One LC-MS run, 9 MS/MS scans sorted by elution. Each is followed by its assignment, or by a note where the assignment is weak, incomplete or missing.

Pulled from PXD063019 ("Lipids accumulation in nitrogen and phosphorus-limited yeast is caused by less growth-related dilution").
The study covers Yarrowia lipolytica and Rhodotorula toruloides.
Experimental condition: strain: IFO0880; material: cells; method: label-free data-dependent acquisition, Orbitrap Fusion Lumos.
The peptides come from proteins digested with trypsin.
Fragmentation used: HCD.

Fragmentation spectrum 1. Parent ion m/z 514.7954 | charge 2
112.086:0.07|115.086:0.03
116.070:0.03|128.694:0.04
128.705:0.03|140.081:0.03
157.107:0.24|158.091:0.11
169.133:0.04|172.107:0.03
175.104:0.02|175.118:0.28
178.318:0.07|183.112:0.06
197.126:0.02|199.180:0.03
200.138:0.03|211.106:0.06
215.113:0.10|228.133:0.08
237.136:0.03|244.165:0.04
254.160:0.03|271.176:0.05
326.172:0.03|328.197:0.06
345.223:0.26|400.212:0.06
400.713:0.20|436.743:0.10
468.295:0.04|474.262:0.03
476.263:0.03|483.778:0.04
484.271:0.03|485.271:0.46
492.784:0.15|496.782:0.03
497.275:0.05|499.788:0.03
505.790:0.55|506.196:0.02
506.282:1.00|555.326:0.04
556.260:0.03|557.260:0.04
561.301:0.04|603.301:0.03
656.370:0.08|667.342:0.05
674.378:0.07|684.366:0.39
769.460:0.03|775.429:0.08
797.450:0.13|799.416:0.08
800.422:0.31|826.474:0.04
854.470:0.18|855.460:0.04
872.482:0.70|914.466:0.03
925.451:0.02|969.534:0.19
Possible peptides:
- RPTLSELGR	very high
Marked peaks:
112.086:0.07 imm(R-NH3)|115.086:0.03 unknown
116.070:0.03 unknown|128.694:0.04 unknown
128.705:0.03 unknown|140.081:0.03 unknown
157.107:0.24 y1-H2O+|158.091:0.11 y1-NH3+
169.133:0.04 unknown|172.107:0.03 unknown
175.104:0.02 unknown|175.118:0.28 y1+
178.318:0.07 unknown|183.112:0.06 unknown
197.126:0.02 unknown|199.180:0.03 unknown
200.138:0.03 unknown|211.106:0.06 unknown
215.113:0.10 y2-NH3+|228.133:0.08 unknown
237.136:0.03 b2-NH3+|244.165:0.04 unknown
254.160:0.03 b2+|271.176:0.05 unknown
326.172:0.03 unknown|328.197:0.06 y3-NH3+
345.223:0.26 y3+|400.212:0.06 unknown
400.713:0.20 unknown|436.743:0.10 y8++
468.295:0.04 b4+|474.262:0.03 y4+
476.263:0.03 unknown|483.778:0.04 unknown
484.271:0.03 unknown|485.271:0.46 unknown
492.784:0.15 unknown|496.782:0.03 unknown
497.275:0.05 unknown|499.788:0.03 unknown
505.790:0.55 precursor-H2O++|506.196:0.02 unknown
506.282:1.00 precursor-NH3++|555.326:0.04 b5+
556.260:0.03 unknown|557.260:0.04 unknown
561.301:0.04 y5+|603.301:0.03 unknown
656.370:0.08 y6-H2O+|667.342:0.05 b6-NH3+
674.378:0.07 y6+|684.366:0.39 b6+
769.460:0.03 a7+|775.429:0.08 y7+
797.450:0.13 b7+|799.416:0.08 unknown
800.422:0.31 unknown|826.474:0.04 a8+
854.470:0.18 b8+|855.460:0.04 y8-NH3+
872.482:0.70 y8+|914.466:0.03 unknown
925.451:0.02 unknown|969.534:0.19 unknown

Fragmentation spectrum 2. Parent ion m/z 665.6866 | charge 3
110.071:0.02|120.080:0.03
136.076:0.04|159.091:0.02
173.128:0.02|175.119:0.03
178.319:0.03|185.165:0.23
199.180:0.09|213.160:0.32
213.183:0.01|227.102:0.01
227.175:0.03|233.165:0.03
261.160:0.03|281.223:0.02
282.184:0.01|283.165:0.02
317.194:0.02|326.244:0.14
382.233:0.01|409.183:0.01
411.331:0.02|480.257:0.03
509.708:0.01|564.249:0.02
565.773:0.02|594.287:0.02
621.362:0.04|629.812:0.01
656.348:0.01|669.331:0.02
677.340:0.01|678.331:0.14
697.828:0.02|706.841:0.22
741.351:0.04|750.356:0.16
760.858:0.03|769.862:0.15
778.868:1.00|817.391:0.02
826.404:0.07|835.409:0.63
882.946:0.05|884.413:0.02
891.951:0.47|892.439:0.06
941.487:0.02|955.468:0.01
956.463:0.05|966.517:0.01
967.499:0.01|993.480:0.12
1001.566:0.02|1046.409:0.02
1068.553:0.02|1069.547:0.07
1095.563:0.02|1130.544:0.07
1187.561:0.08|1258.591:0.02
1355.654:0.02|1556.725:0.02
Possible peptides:
- LVIIGSGPAGHTC[Nethylmaleimide]AIYAAR	very high
Marked peaks:
110.071:0.02 imm(H)|120.080:0.03 unknown
136.076:0.04 imm(Y)|159.091:0.02 unknown
173.128:0.02 unknown|175.119:0.03 y1+
178.319:0.03 unknown|185.165:0.23 a2+
199.180:0.09 internal II-CO|213.160:0.32 b2+
213.183:0.01 unknown|227.102:0.01 unknown
227.175:0.03 internal II|233.165:0.03 unknown
261.160:0.03 unknown|281.223:0.02 unknown
282.184:0.01 unknown|283.165:0.02 unknown
317.194:0.02 y3+|326.244:0.14 b3+
382.233:0.01 unknown|409.183:0.01 unknown
411.331:0.02 unknown|480.257:0.03 y4+
509.708:0.01 unknown|564.249:0.02 unknown
565.773:0.02 y9++|594.287:0.02 y10++
621.362:0.04 unknown|629.812:0.01 unknown
656.348:0.01 unknown|669.331:0.02 y12-H2O++
677.340:0.01 unknown|678.331:0.14 y12++
697.828:0.02 unknown|706.841:0.22 y13++
741.351:0.04 y14-H2O++|750.356:0.16 y14++
760.858:0.03 unknown|769.862:0.15 y15-H2O++
778.868:1.00 y15++|817.391:0.02 unknown
826.404:0.07 y16-H2O++|835.409:0.63 y16++
882.946:0.05 y17-H2O++|884.413:0.02 unknown
891.951:0.47 y17++|892.439:0.06 y7+
941.487:0.02 y18++|955.468:0.01 unknown
956.463:0.05 unknown|966.517:0.01 unknown
967.499:0.01 unknown|993.480:0.12 y8+
1001.566:0.02 unknown|1046.409:0.02 unknown
1068.553:0.02 unknown|1069.547:0.07 unknown
1095.563:0.02 unknown|1130.544:0.07 y9+
1187.561:0.08 y10+|1258.591:0.02 y11+
1355.654:0.02 y12+|1556.725:0.02 y15+

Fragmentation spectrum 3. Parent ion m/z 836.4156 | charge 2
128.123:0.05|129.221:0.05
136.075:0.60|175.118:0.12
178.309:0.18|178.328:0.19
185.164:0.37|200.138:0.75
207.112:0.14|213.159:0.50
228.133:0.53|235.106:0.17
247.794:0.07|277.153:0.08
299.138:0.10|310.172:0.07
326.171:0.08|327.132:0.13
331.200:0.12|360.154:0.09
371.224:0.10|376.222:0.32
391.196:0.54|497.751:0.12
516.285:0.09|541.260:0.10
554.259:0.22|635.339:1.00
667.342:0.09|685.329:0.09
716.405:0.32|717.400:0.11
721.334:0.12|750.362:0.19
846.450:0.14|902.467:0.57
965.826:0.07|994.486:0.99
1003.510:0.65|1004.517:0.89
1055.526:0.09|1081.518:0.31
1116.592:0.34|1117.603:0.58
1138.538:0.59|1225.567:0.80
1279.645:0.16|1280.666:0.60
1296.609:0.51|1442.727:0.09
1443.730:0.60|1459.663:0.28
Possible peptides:
- VLYASGSPFDPVEYK	very high
Marked peaks:
128.123:0.05 unknown|129.221:0.05 unknown
136.075:0.60 imm(Y)|175.118:0.12 unknown
178.309:0.18 unknown|178.328:0.19 unknown
185.164:0.37 a2+|200.138:0.75 unknown
207.112:0.14 internal YA-CO|213.159:0.50 b2+
228.133:0.53 unknown|235.106:0.17 internal YA
247.794:0.07 unknown|277.153:0.08 internal LY
299.138:0.10 unknown|310.172:0.07 y2+
326.171:0.08 internal PVE|327.132:0.13 unknown
331.200:0.12 unknown|360.154:0.09 internal PFD
371.224:0.10 unknown|376.222:0.32 b3+
391.196:0.54 unknown|497.751:0.12 y8++
516.285:0.09 b5-H2O+|541.260:0.10 y9++
554.259:0.22 unknown|635.339:1.00 y5+
667.342:0.09 unknown|685.329:0.09 unknown
716.405:0.32 unknown|717.400:0.11 unknown
721.334:0.12 y13-H2O++|750.362:0.19 y6+
846.450:0.14 unknown|902.467:0.57 unknown
965.826:0.07 unknown|994.486:0.99 y8+
1003.510:0.65 unknown|1004.517:0.89 unknown
1055.526:0.09 unknown|1081.518:0.31 y9+
1116.592:0.34 unknown|1117.603:0.58 unknown
1138.538:0.59 y10+|1225.567:0.80 y11+
1279.645:0.16 unknown|1280.666:0.60 unknown
1296.609:0.51 y12+|1442.727:0.09 unknown
1443.730:0.60 unknown|1459.663:0.28 y13+
Likely also present: NIYYLTGESLNQVR [z=2] - y1+ 175.118; b2+ 228.133; b3+ 391.196; b4+ 554.259; b5+ 667.342; y6+ 716.405; y8+ 902.467; y9+ 1003.510; y10+ 1116.592; y12+ 1442.727

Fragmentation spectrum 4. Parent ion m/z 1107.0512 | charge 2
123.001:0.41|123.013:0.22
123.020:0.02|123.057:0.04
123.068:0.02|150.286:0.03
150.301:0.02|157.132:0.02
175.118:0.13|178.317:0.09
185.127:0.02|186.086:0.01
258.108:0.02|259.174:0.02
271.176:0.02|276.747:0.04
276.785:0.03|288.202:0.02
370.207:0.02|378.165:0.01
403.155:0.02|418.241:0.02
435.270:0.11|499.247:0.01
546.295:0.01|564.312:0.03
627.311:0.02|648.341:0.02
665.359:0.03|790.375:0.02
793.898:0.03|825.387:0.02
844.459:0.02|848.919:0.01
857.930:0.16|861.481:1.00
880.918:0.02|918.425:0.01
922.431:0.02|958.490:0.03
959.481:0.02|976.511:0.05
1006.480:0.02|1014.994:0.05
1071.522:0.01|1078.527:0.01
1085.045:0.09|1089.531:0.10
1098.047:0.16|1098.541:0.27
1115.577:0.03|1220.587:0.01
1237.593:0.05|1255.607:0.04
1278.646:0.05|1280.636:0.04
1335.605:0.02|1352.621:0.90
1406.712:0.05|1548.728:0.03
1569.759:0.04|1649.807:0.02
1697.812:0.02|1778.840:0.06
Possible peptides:
- ALGQEQYQYRDPVTEFLR	low
- AIGQEQYQYRDPVTEFLR	low
The I/L forms fit the peaks equally well.
Marked peaks for the first candidate:
123.001:0.41 unknown|123.013:0.22 unknown
123.020:0.02 unknown|123.057:0.04 unknown
123.068:0.02 unknown|150.286:0.03 unknown
150.301:0.02 unknown|157.132:0.02 a2+
175.118:0.13 y1+|178.317:0.09 unknown
185.127:0.02 b2+|186.086:0.01 internal GQ
258.108:0.02 internal QE|259.174:0.02 unknown
271.176:0.02 y2-NH3+|276.747:0.04 unknown
276.785:0.03 unknown|288.202:0.02 y2+
370.207:0.02 b4+|378.165:0.01 internal TEF
403.155:0.02 unknown|418.241:0.02 y3-NH3+
435.270:0.11 y3+|499.247:0.01 b5+
546.295:0.01 y4-H2O+|564.312:0.03 y4+
627.311:0.02 b6+|648.341:0.02 y10++
665.359:0.03 y5+|790.375:0.02 b7+
793.898:0.03 y12++|825.387:0.02 b14++
844.459:0.02 y7-NH3+|848.919:0.01 y13-H2O++
857.930:0.16 y13++|861.481:1.00 y7+
880.918:0.02 b15-H2O++|918.425:0.01 b8+
922.431:0.02 unknown|958.490:0.03 y8-H2O+
959.481:0.02 y8-NH3+|976.511:0.05 y8+
1006.480:0.02 y16-NH3++|1014.994:0.05 y16++
1071.522:0.01 y17++|1078.527:0.01 unknown
1085.045:0.09 unknown|1089.531:0.10 unknown
1098.047:0.16 precursor-H2O++|1098.541:0.27 precursor-NH3++
1115.577:0.03 y9-NH3+|1220.587:0.01 b10-NH3+
1237.593:0.05 b10+|1255.607:0.04 unknown
1278.646:0.05 y10-NH3+|1280.636:0.04 unknown
1335.605:0.02 b11-NH3+|1352.621:0.90 b11+
1406.712:0.05 y11-NH3+|1548.728:0.03 b13+
1569.759:0.04 y12-NH3+|1649.807:0.02 b14+
1697.812:0.02 y13-NH3+|1778.840:0.06 b15+

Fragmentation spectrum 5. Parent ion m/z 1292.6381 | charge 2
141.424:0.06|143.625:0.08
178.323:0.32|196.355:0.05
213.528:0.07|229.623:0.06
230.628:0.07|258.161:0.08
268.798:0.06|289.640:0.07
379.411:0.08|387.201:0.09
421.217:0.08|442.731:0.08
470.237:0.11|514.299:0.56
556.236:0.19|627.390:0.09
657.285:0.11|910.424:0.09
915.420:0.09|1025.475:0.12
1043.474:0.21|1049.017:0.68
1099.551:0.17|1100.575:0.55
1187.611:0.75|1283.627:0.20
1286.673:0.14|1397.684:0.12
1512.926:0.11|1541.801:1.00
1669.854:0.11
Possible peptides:
- WVTTPSDQQPSAVSPSGMTLPLER	high
Marked peaks:
141.424:0.06 unknown|143.625:0.08 unknown
178.323:0.32 unknown|196.355:0.05 unknown
213.528:0.07 unknown|229.623:0.06 unknown
230.628:0.07 unknown|258.161:0.08 a2+
268.798:0.06 unknown|289.640:0.07 unknown
379.411:0.08 unknown|387.201:0.09 b3+
421.217:0.08 unknown|442.731:0.08 unknown
470.237:0.11 b4-H2O+|514.299:0.56 y4+
556.236:0.19 internal PSDQQ|627.390:0.09 y5+
657.285:0.11 unknown|910.424:0.09 unknown
915.420:0.09 b8+|1025.475:0.12 b9-H2O+
1043.474:0.21 b9+|1049.017:0.68 y20++
1099.551:0.17 y21++|1100.575:0.55 y10+
1187.611:0.75 y11+|1283.627:0.20 precursor-H2O++
1286.673:0.14 y12+|1397.684:0.12 b13+
1512.926:0.11 unknown|1541.801:1.00 y15+
1669.854:0.11 y16+

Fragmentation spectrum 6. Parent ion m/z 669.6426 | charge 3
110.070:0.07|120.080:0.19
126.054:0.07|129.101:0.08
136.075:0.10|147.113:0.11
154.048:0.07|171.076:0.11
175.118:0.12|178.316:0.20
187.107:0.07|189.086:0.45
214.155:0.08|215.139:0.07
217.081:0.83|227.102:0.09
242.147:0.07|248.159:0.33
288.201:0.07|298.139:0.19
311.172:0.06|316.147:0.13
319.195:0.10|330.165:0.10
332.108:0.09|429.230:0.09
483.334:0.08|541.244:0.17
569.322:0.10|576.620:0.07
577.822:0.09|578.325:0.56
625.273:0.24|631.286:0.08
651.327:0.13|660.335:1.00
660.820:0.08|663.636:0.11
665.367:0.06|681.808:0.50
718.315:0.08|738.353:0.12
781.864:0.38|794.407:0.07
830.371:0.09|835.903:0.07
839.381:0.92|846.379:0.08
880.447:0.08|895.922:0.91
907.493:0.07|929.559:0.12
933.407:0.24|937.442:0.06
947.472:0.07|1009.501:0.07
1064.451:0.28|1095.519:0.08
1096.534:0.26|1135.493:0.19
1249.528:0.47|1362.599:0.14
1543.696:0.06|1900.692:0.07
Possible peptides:
- SEIDSLINAMSQSHMDTK	very high
Marked peaks:
110.070:0.07 imm(H)|120.080:0.19 unknown
126.054:0.07 unknown|129.101:0.08 y1-H2O+
136.075:0.10 unknown|147.113:0.11 y1+
154.048:0.07 unknown|171.076:0.11 unknown
175.118:0.12 unknown|178.316:0.20 unknown
187.107:0.07 unknown|189.086:0.45 a2+
214.155:0.08 unknown|215.139:0.07 unknown
217.081:0.83 b2+|227.102:0.09 unknown
242.147:0.07 unknown|248.159:0.33 y2+
288.201:0.07 unknown|298.139:0.19 unknown
311.172:0.06 unknown|316.147:0.13 y5++
319.195:0.10 unknown|330.165:0.10 b3+
332.108:0.09 unknown|429.230:0.09 internal IDSL
483.334:0.08 unknown|541.244:0.17 unknown
569.322:0.10 unknown|576.620:0.07 unknown
577.822:0.09 unknown|578.325:0.56 unknown
625.273:0.24 y11++|631.286:0.08 y5+
651.327:0.13 unknown|660.335:1.00 unknown
660.820:0.08 unknown|663.636:0.11 precursor-H2O+++
665.367:0.06 unknown|681.808:0.50 y12++
718.315:0.08 y6+|738.353:0.12 y13++
781.864:0.38 y14++|794.407:0.07 unknown
830.371:0.09 y15-H2O++|835.903:0.07 unknown
839.381:0.92 y15++|846.379:0.08 y7+
880.447:0.08 unknown|895.922:0.91 y16++
907.493:0.07 unknown|929.559:0.12 unknown
933.407:0.24 y8+|937.442:0.06 unknown
947.472:0.07 unknown|1009.501:0.07 unknown
1064.451:0.28 y9+|1095.519:0.08 unknown
1096.534:0.26 unknown|1135.493:0.19 y10+
1249.528:0.47 y11+|1362.599:0.14 y12+
1543.696:0.06 unknown|1900.692:0.07 unknown

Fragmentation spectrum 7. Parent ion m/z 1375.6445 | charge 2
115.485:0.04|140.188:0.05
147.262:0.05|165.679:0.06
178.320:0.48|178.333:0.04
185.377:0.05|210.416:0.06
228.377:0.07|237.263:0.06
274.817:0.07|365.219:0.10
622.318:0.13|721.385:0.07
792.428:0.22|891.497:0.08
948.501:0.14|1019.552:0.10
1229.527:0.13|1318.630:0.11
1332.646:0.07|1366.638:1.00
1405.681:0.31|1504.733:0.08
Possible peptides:
- QPAGSQGGTYGGNAVSC[Nethylmaleimide]AAGVAVQEAFK	high
Marked peaks:
115.485:0.04 unknown|140.188:0.05 unknown
147.262:0.05 unknown|165.679:0.06 unknown
178.320:0.48 unknown|178.333:0.04 unknown
185.377:0.05 unknown|210.416:0.06 unknown
228.377:0.07 unknown|237.263:0.06 unknown
274.817:0.07 unknown|365.219:0.10 y3+
622.318:0.13 y5+|721.385:0.07 y6+
792.428:0.22 y7+|891.497:0.08 y8+
948.501:0.14 y9+|1019.552:0.10 y10+
1229.527:0.13 b14-NH3+|1318.630:0.11 y12+
1332.646:0.07 unknown|1366.638:1.00 precursor-H2O++
1405.681:0.31 y13+|1504.733:0.08 y14+

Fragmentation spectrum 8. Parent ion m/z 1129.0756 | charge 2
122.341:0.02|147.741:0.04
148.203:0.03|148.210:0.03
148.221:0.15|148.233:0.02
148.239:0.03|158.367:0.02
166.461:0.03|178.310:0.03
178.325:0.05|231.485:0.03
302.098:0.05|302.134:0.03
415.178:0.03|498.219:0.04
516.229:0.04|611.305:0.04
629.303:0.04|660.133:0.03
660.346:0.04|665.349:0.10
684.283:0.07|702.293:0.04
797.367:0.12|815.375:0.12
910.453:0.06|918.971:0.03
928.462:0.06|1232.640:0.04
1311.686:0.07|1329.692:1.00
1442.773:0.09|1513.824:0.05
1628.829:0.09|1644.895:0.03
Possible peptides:
- GDEITIDALPPNVYVFHAGTK	high
Marked peaks:
122.341:0.02 unknown|147.741:0.04 unknown
148.203:0.03 unknown|148.210:0.03 unknown
148.221:0.15 unknown|148.233:0.02 unknown
148.239:0.03 unknown|158.367:0.02 unknown
166.461:0.03 unknown|178.310:0.03 unknown
178.325:0.05 unknown|231.485:0.03 unknown
302.098:0.05 b3+|302.134:0.03 unknown
415.178:0.03 b4+|498.219:0.04 b5-H2O+
516.229:0.04 b5+|611.305:0.04 b6-H2O+
629.303:0.04 unknown|660.133:0.03 unknown
660.346:0.04 y6+|665.349:0.10 y12++
684.283:0.07 unknown|702.293:0.04 unknown
797.367:0.12 b8-H2O+|815.375:0.12 b8+
910.453:0.06 b9-H2O+|918.971:0.03 unknown
928.462:0.06 b9+|1232.640:0.04 y11+
1311.686:0.07 y12-H2O+|1329.692:1.00 y12+
1442.773:0.09 y13+|1513.824:0.05 y14+
1628.829:0.09 y15+|1644.895:0.03 unknown

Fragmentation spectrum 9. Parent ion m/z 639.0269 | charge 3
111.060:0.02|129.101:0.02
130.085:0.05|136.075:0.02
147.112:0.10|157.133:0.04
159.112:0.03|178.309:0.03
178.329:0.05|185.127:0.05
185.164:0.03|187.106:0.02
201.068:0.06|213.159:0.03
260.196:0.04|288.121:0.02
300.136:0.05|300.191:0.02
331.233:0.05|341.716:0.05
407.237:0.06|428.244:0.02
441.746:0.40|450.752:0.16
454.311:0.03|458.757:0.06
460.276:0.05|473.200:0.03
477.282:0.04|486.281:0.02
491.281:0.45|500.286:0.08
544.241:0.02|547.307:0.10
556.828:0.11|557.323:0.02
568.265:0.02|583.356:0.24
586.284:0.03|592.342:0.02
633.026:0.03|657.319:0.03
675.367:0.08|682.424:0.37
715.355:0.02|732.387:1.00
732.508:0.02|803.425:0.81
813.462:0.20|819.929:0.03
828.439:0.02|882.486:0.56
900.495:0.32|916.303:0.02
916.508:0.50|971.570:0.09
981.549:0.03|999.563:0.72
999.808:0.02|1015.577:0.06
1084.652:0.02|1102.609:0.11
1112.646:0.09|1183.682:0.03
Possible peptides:
- RLALEVMSVLAGQSEAIK	very high
Marked peaks:
111.060:0.02 unknown|129.101:0.02 y1-H2O+
130.085:0.05 y1-NH3+|136.075:0.02 unknown
147.112:0.10 y1+|157.133:0.04 internal LA-CO
159.112:0.03 internal SV-CO|178.309:0.03 unknown
178.329:0.05 unknown|185.127:0.05 internal LA
185.164:0.03 internal VL-CO|187.106:0.02 internal SV
201.068:0.06 unknown|213.159:0.03 internal VL
260.196:0.04 y2+|288.121:0.02 internal SEA
300.136:0.05 unknown|300.191:0.02 internal SVL
331.233:0.05 y3+|341.716:0.05 b6++
407.237:0.06 b7++|428.244:0.02 unknown
441.746:0.40 b8-H2O++|450.752:0.16 b8++
454.311:0.03 b4+|458.757:0.06 y9++
460.276:0.05 y4+|473.200:0.03 unknown
477.282:0.04 unknown|486.281:0.02 unknown
491.281:0.45 b9-H2O++|500.286:0.08 b9++
544.241:0.02 unknown|547.307:0.10 y5+
556.828:0.11 b10++|557.323:0.02 unknown
568.265:0.02 unknown|583.356:0.24 b5+
586.284:0.03 unknown|592.342:0.02 b11++
633.026:0.03 precursor-H2O+++|657.319:0.03 unknown
675.367:0.08 y6+|682.424:0.37 b6+
715.355:0.02 y7-NH3+|732.387:1.00 y7+
732.508:0.02 unknown|803.425:0.81 y8+
813.462:0.20 b7+|819.929:0.03 b16-NH3++
828.439:0.02 b16++|882.486:0.56 b8-H2O+
900.495:0.32 b8+|916.303:0.02 unknown
916.508:0.50 y9+|971.570:0.09 a9+
981.549:0.03 b9-H2O+|999.563:0.72 b9+
999.808:0.02 unknown|1015.577:0.06 y10+
1084.652:0.02 a10+|1102.609:0.11 y11+
1112.646:0.09 b10+|1183.682:0.03 b11+